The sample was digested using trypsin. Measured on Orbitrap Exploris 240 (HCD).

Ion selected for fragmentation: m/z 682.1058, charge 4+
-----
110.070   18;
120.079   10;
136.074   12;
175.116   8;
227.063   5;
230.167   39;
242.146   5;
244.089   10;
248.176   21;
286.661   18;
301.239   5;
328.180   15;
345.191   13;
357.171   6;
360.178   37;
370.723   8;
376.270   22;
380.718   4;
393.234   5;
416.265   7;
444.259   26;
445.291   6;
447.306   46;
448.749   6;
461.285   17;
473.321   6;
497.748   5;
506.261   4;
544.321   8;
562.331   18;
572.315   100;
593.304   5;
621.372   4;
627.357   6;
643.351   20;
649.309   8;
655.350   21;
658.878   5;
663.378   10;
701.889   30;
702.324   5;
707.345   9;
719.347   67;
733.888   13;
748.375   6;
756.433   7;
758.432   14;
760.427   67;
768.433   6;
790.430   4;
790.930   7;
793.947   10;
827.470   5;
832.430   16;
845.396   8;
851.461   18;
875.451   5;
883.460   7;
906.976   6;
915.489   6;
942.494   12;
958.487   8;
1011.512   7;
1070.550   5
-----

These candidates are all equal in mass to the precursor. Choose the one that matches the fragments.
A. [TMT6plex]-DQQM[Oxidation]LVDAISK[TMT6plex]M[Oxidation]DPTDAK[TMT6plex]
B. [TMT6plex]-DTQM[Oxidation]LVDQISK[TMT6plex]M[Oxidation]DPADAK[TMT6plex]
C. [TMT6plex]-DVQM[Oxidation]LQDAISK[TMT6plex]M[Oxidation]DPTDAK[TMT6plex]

It's C: [TMT6plex]-DVQM[Oxidation]LQDAISK[TMT6plex]M[Oxidation]DPTDAK[TMT6plex].

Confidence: confident, 99%
Labelled peaks: 230.17 -> intact tag, 242.15 -> int(LQ), 244.09 -> int(QD), 345.19 -> b1, 357.17 -> int(LQD), 376.27 -> y1, 380.72 -> y5++, 416.27 -> a2, 444.26 -> b2, 445.29 -> int(SK[TMT6plex]), 447.31 -> y2, 544.32 -> a3, 562.33 -> y3, 572.32 -> b3, 655.35 -> b4-CH4SO, 663.38 -> y4, 701.89 -> y9-CH4SO++, 702.32 -> b4-NH3, 707.35 -> int(SK[TMT6plex]M[Oxidation]D), 719.35 -> b4, 733.89 -> y9++, 758.43 -> y10-CH4SO++, 760.43 -> y5, 768.43 -> b5-CH4SO, 790.43 -> y10++, 790.93 -> y10++ isotope, 832.43 -> b5, 851.46 -> y12-CH4SO++, 875.45 -> y6, 883.46 -> y12++, 958.49 -> y7-CH4SO, 1011.51 -> b7-CH4SO